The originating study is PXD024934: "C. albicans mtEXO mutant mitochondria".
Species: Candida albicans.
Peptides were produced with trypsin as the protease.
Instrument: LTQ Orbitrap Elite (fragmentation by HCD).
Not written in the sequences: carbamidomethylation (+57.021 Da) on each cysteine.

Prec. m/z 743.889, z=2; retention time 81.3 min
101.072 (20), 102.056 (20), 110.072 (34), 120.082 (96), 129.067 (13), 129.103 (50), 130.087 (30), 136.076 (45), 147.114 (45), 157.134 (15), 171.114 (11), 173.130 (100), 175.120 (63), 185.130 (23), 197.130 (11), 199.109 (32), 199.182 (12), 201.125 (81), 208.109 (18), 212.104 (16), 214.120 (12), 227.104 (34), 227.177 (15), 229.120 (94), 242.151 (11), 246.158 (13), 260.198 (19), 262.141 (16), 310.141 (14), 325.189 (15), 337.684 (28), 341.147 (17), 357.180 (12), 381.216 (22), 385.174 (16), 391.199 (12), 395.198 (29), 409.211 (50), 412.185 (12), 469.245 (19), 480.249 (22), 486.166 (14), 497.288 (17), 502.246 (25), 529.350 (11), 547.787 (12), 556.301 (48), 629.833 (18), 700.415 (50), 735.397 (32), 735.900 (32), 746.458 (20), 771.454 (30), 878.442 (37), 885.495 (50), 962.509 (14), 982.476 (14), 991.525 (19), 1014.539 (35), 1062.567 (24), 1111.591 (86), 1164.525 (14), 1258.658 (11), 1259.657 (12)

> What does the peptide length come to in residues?
Its length is 14 residues.

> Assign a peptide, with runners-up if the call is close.
VEFPENAGNALVAR, confident

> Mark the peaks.
120.08 is imm. F | 229.12 is b2 | 1111.59 is y11 | 201.13 is a2 | 175.12 is y1 | 700.42 is y7 | 885.50 is y9 | 556.30 is y11^2 | 1014.54 is y10 | 771.45 is y8 | 102.06 is imm. E | 629.83 is y12^2 | 341.15 is int PEN | 246.16 is y2 | 547.79 is y11-17^2 | 412.19 is int PENA | 1259.66 is y12 13C | 1258.66 is y12 | 529.35 is y5
Probable second peptide in the scan: QPTVAIGAQNVFDK, 2+, precursor 744.40. Ions: 147.11 is y1 | 262.14 is y2 | 409.21 is y3 | 878.44 is y8 | 991.53 is y9 | 1062.57 is y10